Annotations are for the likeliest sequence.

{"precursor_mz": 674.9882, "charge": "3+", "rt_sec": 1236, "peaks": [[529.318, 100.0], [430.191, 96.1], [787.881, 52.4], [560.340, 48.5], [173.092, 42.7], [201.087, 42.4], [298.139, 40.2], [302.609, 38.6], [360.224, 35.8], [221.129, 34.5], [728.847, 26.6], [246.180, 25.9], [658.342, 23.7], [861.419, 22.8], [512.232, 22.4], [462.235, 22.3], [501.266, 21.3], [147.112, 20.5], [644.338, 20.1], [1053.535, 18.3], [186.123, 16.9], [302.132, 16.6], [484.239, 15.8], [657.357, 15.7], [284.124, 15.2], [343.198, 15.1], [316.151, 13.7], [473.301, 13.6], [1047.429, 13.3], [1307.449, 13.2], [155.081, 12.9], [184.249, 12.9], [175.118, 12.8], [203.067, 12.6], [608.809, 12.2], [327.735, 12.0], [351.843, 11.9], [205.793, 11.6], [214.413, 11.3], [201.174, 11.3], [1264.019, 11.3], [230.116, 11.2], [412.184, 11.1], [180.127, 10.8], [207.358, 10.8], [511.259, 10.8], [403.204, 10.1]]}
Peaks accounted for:
a2 173.092
y1 175.118
b2 201.087
b3-H2O 284.124
b3 302.132
y5 529.318
y11++ 608.809
y6 644.338
y13-NH3++ 728.847
y14++ 787.881
y15++ 861.419
y10 1053.535
Leading candidate: AETFTQEYSGHKDPSAVR
Posterior probability: 0.90
Alternative assignments: none
Mods: none
Mass error: -0.7 ppm
Explained intensity: 35%
Cleavages seen: 8 of 17
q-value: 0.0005
Taxon: Aspergillus brasiliensis
Observed mass: 2021.943 Da
Residues whose order the peaks leave open: A1-E2, T5-E7, S9-K12, P14-V17

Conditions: The sample was sourced from Aspergillus brasiliensis CBS 101740. Sample conditions: strain: CBS 101740; material: conidia; treatment: untreated control; dose: 0 J/cm2. Digestion: trypsin. Instrument used: Q Exactive HF.